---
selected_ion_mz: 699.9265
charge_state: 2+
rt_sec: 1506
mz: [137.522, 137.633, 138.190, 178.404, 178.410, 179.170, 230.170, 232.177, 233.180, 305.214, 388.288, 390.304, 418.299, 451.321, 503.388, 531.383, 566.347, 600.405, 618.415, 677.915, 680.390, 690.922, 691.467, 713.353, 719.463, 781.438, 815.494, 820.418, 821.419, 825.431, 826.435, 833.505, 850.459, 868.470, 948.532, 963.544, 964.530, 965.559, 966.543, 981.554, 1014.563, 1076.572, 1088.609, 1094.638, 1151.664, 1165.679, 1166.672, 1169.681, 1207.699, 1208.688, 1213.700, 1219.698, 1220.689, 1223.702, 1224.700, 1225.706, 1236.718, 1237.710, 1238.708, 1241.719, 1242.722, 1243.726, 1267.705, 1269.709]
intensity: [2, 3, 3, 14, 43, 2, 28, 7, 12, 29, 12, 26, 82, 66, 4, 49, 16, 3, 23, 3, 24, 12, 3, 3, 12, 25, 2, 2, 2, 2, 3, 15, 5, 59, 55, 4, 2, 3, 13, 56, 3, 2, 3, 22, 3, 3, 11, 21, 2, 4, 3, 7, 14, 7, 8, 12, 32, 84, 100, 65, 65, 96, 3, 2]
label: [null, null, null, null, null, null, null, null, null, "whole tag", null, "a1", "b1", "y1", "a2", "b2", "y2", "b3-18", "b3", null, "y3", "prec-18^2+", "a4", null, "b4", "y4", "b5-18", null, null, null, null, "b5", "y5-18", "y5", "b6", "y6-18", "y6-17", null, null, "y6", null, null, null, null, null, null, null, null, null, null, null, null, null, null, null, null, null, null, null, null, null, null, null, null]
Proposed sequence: (tmtpro)-LLSTNDK(tmtpro)
Reliability: 0.99
Could also be: none
Modifications: a TMTpro tag on the N-terminus and a TMTpro tag on K7; Calculated monoisotopic mass: 1397.8375 Da; Mass error: +0.7 ppm; Cleavages seen: 6 of 6; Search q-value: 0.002; Neutral mass: 1397.838 Da; Termini: one end was not made by the enzyme; Stretches of unproven order: none

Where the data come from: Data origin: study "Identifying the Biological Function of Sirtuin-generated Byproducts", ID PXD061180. Derived from Homo sapiens. Recorded for this sample: strain: HCT116; material: cell lysate; extract: soluble fraction after 48-58 °C heat gradient; multiplexed treatments: water control, O-acetyl-ADP-ribose, ADP-ribose, nicotinamide, NAD, AMP (1 mM each). Peptides were produced with trypsin as the protease. Peptides were fragmented with HCD and the spectra were recorded on Orbitrap Fusion Lumos.